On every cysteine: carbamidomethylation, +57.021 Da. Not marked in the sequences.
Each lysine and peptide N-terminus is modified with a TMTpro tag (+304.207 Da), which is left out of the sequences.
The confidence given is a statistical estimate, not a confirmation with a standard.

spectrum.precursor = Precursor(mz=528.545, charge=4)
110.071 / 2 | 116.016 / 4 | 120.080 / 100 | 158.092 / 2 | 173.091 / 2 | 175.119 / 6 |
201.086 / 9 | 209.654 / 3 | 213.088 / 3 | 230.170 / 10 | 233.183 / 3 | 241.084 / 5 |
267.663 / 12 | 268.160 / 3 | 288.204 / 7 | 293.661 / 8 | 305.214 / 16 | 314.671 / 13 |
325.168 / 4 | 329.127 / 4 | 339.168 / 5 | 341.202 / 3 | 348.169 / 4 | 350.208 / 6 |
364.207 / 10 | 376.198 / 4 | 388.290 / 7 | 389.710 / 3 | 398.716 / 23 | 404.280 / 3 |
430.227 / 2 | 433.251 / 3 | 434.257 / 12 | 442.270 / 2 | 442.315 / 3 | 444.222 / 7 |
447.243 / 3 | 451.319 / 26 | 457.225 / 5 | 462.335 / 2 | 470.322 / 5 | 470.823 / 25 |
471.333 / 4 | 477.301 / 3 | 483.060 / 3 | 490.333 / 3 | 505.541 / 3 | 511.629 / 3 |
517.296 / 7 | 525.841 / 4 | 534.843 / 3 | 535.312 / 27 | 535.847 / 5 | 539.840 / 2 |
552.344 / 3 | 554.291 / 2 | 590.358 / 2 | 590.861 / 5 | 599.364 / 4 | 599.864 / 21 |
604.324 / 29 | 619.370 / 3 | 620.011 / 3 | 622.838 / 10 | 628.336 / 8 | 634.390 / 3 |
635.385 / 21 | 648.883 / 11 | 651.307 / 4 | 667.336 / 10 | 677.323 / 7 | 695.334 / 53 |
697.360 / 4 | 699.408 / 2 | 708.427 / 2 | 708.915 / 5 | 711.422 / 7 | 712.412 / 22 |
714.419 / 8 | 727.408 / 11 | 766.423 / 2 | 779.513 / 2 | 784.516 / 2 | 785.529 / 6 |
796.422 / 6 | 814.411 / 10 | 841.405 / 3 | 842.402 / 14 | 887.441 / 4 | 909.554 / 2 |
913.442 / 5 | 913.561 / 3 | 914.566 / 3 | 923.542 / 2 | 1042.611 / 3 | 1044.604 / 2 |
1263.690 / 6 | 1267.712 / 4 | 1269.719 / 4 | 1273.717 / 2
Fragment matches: Imm-F 120.080, int. AE-CO 173.091, int. AE 201.086, cleaved tag 305.214, b1 434.257, y2 2+ 442.315, y1 451.319, int. GK-CO 462.335, y3 2+ 470.823, int. GK 490.333, b2-H2O 517.296, y5-H2O 2+ 590.861, y5 2+ 599.864, int. EGK 619.370, y6 2+ 635.385, a3 667.336, b3-H2O 677.323, b3 695.334, y7 2+ 708.915, a4 814.411, b4 842.402, b5 913.442
Hits: {"ETCFAEEGKK": "confident, 99%"}
Modifications: only the fixed ones; Elemental formula: C74[13C]21H154N16[15N]6O28S; Calculated monoisotopic mass: 2110.1550 Da; Explained intensity: 45%; Protein: Albumin (ALB, P02768); Protein positions: 589-598; Species: Homo sapiens; Neutral mass: 2110.151 Da

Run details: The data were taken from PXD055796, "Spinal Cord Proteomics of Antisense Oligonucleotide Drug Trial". Source organism: Homo sapiens. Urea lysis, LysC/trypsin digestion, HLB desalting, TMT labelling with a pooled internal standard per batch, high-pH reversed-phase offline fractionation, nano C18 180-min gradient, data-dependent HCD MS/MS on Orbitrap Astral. Sample conditions: run type: fraction series; material: spinal cord tissue; extract: high-pH reversed-phase peptide fraction; fraction: 86. Proteins were subjected to digestion with trypsin. Instrument: Orbitrap Astral (fragmentation by HCD).